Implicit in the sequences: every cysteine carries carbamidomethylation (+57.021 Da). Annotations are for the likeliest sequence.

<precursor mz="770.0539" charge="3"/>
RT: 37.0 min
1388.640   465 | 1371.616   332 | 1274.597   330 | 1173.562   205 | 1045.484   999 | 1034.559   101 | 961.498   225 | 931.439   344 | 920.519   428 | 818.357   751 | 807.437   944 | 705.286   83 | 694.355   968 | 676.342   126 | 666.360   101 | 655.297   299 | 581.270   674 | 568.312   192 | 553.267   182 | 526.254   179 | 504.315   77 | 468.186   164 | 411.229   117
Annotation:
411.229 y3
526.254 y4
655.297 y5
818.357 y6
931.439 y7
1045.484 y8
1173.562 y9
1274.597 y10
1388.640 y11
468.186 b4
581.270 b5
694.355 b6
807.437 b7
920.519 b8
1034.559 b9
568.312 b10++
1371.616 y11-NH3
676.342 b6-H2O
666.360 a6
Interpretation: SHDQLILLNTQNLYEDYTK 99%
Modifications: none; Calculated monoisotopic mass: 2307.1383 Da; Intensity explained: 93%; Measured neutral mass: 2307.140 Da

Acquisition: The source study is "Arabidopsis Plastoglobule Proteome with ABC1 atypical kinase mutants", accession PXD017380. This one is from Arabidopsis thaliana. Proteins were cut into peptides with trypsin. Source instrument: Q Exactive.